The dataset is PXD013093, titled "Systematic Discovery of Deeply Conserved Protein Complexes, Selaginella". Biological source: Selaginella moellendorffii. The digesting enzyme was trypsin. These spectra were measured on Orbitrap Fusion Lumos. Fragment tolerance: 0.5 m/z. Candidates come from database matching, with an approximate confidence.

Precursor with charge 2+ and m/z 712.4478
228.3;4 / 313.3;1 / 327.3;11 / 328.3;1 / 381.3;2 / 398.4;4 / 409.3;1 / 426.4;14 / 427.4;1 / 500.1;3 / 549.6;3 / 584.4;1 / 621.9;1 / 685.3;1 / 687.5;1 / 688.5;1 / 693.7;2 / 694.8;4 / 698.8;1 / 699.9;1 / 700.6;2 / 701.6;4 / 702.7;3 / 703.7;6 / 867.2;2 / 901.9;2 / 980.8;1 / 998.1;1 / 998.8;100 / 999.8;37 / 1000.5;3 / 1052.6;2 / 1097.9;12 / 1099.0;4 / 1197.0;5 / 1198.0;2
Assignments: y7 = 701.6; y10 +PTV = 998.8; y10^2 = 500.1; y11 +V = 1097.9; y11^2 = 549.6; y12 +V = 1197.0; b2 +LN = 228.3; b3 +V = 327.3; b4 +V = 426.4; a4 = 398.4; p-18^2 = 703.7; b4 isotope = 427.4; y10 isotope = 999.8; y11 isotope = 1099.0; y12 isotope = 1198.0
Proposed peptide: LNVVPTVTVLGAIK
Probability correct: 0.90
Close rivals: none found
Error: +0.0 ppm | Matched intensity: 86% | Cleavages seen: 4 of 13 | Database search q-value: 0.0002 | Measured neutral mass: 1422.881 Da | Order not fixed by the main ion series: L1-N2, P5-V7, T8-K14